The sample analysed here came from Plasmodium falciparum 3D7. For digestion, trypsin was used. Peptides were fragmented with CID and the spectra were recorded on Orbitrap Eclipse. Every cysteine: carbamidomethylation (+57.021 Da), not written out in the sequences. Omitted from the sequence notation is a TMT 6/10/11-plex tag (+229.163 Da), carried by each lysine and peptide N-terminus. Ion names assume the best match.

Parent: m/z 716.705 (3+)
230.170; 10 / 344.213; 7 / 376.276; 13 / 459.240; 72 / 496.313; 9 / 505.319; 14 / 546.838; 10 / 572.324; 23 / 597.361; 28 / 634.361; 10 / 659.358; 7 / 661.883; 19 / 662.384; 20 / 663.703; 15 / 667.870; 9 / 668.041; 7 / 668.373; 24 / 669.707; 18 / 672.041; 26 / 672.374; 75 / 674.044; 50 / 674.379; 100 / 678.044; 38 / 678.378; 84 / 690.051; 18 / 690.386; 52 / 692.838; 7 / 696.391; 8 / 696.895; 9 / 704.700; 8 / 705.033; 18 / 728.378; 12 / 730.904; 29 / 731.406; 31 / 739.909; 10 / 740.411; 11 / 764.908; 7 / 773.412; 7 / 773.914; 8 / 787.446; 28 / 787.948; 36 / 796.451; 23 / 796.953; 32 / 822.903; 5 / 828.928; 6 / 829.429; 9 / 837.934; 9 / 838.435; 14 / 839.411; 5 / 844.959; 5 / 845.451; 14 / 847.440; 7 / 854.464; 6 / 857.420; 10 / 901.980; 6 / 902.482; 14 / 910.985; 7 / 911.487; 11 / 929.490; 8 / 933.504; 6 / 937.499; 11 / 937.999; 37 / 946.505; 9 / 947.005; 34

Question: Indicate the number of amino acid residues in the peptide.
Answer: The peptide is 12 residues long.

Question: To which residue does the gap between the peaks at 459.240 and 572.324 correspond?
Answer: A difference of 113.084 is observed; it matches leucine or isoleucine (L/I), residue mass 113.084.

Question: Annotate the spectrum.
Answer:
m/z 230.170: whole tag
m/z 344.213: b1
m/z 376.276: y1
m/z 459.240: b2
m/z 496.313: y4++
m/z 505.319: y2
m/z 546.838: y5++
m/z 572.324: b3
m/z 597.361: y6++
m/z 634.361: y3
m/z 659.358: b4
m/z 661.883: y7++
m/z 662.384: y7++ isotope
m/z 696.391: y8-H3PO4++
m/z 696.895: y8-H3PO4++ isotope
m/z 728.378: b5-H3PO4
m/z 739.909: y9-H3PO4++
m/z 740.411: y9-H3PO4++ isotope
m/z 773.412: b10-H3PO4++
m/z 773.914: b10-H3PO4++ isotope
m/z 796.451: y10-H3PO4++
m/z 796.953: y10-H3PO4++ isotope
m/z 837.934: b11-H3PO4++
m/z 838.435: b11-H3PO4++ isotope
m/z 857.420: b6-H3PO4

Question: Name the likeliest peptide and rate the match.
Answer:
- NDISS(ph)ETTKEEK (prob. 95%)

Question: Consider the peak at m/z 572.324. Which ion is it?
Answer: m/z 572.324 corresponds to b3, i.e. the first 3 residues (NDI), charge 1+.

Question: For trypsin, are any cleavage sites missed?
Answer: After K9; 1 in total.